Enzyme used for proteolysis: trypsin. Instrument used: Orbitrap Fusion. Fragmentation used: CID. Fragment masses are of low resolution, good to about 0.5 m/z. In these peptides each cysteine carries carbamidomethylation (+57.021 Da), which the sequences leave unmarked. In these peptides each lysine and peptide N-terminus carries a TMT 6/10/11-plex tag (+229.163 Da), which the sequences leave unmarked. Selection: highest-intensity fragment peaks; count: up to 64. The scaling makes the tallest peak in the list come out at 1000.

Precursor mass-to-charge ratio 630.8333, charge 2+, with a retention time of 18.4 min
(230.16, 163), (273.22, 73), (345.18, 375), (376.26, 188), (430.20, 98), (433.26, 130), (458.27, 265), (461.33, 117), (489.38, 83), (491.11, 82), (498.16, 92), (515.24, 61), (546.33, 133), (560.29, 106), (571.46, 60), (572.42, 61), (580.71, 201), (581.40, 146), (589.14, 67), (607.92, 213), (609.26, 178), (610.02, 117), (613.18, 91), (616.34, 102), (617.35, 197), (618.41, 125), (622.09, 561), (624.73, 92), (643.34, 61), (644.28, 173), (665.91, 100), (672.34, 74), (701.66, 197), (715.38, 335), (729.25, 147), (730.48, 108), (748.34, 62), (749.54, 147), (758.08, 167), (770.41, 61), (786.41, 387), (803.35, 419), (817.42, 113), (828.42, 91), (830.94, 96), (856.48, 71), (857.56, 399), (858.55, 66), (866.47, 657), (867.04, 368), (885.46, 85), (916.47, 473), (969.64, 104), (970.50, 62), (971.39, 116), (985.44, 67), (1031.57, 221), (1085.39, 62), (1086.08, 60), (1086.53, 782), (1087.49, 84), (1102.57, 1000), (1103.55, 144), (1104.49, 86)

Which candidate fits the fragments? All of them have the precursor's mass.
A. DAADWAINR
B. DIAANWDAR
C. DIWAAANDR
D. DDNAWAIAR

Result: C, DIWAAANDR. For the b and y ions, the match counts are 4 for A, 5 for B, 13 for C and 7 for D.

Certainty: 0.99
Explained peaks:
mz,ion
546.33,y5
617.35,y6
803.35,y7
916.47,y8
345.18,b1
458.27,b2
644.28,b3
715.38,b4
786.41,b5
857.56,b6
971.39,b7
1086.53,b8
273.22,y2-NH3
430.20,a2
616.34,a3
622.09,prec-H2O^2
858.55,b6 iso1
1087.49,b8 iso1